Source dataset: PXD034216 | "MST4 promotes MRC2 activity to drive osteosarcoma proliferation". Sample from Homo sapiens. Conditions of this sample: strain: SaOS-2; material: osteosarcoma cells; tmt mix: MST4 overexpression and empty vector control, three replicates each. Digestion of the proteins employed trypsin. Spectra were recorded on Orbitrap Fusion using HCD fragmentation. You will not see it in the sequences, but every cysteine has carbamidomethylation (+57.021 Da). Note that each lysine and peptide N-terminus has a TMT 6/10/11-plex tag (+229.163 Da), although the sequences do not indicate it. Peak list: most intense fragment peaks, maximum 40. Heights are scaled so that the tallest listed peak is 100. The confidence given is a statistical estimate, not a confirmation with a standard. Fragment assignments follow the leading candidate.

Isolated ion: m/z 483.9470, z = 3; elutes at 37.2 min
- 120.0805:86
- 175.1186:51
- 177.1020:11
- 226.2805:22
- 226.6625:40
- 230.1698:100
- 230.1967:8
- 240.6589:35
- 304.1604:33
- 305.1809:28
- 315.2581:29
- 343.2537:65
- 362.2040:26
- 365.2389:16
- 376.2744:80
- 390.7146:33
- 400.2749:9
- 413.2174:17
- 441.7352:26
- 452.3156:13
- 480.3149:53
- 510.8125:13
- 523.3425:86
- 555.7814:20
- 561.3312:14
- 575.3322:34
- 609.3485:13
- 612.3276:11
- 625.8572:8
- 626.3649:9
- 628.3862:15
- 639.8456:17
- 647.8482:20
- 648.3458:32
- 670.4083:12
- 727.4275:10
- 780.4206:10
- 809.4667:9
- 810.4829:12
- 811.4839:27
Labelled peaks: 376.2744: y(1) +K | 523.3425: y(2) +F | 670.4083: y(3) +F | 727.4275: y(4) +G | 343.2537: b(1) +I | 480.3149: b(2) +H | 240.6589: b(2) 2+ | 609.3485: b(3) +E | 305.1809: b(3) 2+ | 362.2040: b(4) 2+ +N | 780.4206: b(5) +G | 390.7146: b(5) 2+ | 315.2581: a(1) | 452.3156: a(2) | 120.0805: imm(F) | 230.1698: whole tag
Ranked matches:
#1 IHENGFFK - confident, 99%
Mods: only the fixed ones | Chemical formula: C63[13C]8H106N14[15N]2O16 | Precursor error: +0.7 ppm | Share of listed intensity explained: 59% | Backbone bonds with an ion: 7 of 7 | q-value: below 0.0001 | Observed mass: 1448.819 Da | Order taken from the database: none